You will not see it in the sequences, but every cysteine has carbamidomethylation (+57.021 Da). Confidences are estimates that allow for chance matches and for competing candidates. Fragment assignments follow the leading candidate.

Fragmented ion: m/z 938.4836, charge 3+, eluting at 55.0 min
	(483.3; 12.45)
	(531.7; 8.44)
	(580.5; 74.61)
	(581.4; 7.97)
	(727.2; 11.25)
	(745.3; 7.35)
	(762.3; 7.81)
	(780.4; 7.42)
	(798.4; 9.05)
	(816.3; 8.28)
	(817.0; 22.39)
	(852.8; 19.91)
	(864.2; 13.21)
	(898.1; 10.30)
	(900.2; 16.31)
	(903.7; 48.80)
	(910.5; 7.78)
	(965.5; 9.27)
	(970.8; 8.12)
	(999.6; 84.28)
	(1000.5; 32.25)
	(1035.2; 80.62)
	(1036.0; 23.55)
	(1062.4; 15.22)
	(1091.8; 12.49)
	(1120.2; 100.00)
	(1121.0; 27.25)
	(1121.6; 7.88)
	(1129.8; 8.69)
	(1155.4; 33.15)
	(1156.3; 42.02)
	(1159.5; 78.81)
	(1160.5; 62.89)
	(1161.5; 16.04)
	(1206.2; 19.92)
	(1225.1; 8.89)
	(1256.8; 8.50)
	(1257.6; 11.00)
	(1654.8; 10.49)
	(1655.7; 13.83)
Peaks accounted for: {"y9": 965.5, "y9++": 483.3, "y10": 1062.4, "y10++": 531.7, "y11": 1159.5, "y11++": 580.5, "y17++": 864.2, "y18++": 900.2, "y20++": 970.8, "y21++": 999.6, "y22++": 1035.2, "y23++": 1091.8, "y24++": 1120.2, "y25++": 1155.4, "y26++": 1206.2, "y27++": 1256.8, "b8": 745.3, "b9": 816.3, "b19": 1654.8, "b8-H2O": 727.2, "b9-H2O": 798.4, "y11 M+1": 1160.5}
Match: ATETTAGIAGAAAGQ(deam)LGVLPPPPGTEEHAK
Assignment confidence: 0.80
Other contenders: something else, 0.20

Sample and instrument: Sample source (organism): Trypanosoma cruzi Dm28c. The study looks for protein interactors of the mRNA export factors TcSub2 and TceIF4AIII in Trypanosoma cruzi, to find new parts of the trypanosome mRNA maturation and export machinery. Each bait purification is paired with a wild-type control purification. Conditions of this sample: strain: Dm28c; treatment: pull-down bait TcSub2. Protease for the digest: trypsin. What were the spectra measured on? LTQ Orbitrap XL ETD. Fragments were measured at unit resolution, so match them within 0.5 m/z.